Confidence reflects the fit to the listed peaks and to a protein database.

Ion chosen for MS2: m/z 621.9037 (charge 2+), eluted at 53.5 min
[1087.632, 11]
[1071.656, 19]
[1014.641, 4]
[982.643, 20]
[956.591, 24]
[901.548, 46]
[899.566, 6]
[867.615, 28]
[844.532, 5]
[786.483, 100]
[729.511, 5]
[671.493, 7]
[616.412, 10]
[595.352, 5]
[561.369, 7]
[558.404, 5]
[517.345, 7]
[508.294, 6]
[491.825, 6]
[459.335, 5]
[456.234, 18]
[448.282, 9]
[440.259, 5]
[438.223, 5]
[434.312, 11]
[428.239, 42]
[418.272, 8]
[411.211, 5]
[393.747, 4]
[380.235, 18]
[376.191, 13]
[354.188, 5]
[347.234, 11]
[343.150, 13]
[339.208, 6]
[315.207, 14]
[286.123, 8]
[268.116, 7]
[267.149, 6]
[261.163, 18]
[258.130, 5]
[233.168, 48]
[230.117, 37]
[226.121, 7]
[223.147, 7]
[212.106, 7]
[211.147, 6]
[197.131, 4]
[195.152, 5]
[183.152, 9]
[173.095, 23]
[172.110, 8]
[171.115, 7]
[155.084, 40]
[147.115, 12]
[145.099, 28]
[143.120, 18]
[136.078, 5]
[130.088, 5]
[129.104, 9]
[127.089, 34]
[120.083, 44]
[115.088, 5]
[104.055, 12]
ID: FLDPVIVALKK [very strong]
Modified residues: none
Molecular formula: C61H103N13O14
Calculated mass: 1241.7747 Da
Error: +14.6 ppm
Backbone bonds with an ion: 6 of 10
Stretches of unproven order: F1-L2, P4-V5, A8-K10
Fragment ions: F immonium = 120.083, y1-H2O = 129.104, y1-NH3 = 130.088, y1 = 147.115, a2 = 233.168, b2 = 261.163, b3 = 376.191, y8++ = 434.312, y4 = 459.335, y9++ = 491.825, y5 = 558.404, y6 = 671.493, y8 = 867.615, y9 = 982.643
Likely co-fragmented peptide: GPMGLPQLTSIK [z=2] - b2 = 155.084, b4 = 343.150, y3 = 347.234, y4 = 448.282, b5 = 456.234, y5 = 561.369, y7 = 786.483, y8 = 899.566, y9 = 956.591, y10 = 1087.632

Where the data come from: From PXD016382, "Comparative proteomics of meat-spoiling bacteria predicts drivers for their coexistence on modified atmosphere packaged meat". Sample details: material: bacterial cells; medium: meat simulation medium; time: exponential growth phase. Enzymatic digestion was performed using trypsin. Setup: Q Exactive HF-X, HCD.